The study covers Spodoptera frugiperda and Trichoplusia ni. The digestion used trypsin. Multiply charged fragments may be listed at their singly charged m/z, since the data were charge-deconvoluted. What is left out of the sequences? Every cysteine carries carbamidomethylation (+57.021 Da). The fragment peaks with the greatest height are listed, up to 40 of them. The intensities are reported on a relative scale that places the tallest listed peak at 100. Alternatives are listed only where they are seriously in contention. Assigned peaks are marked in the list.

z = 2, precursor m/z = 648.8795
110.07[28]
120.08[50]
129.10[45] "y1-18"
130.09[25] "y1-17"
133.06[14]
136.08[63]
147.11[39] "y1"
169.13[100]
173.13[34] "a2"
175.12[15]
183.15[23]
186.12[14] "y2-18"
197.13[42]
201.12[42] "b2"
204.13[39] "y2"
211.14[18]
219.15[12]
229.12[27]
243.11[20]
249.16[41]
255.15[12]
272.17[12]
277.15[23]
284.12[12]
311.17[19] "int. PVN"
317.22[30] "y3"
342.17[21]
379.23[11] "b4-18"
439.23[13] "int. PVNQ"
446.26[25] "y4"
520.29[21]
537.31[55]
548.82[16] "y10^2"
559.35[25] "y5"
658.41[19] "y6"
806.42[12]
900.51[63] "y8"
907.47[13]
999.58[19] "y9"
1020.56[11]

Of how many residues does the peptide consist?
Residue count: 12.

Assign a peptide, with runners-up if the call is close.
#1 LSPVNQVIELGK (very high, 99%)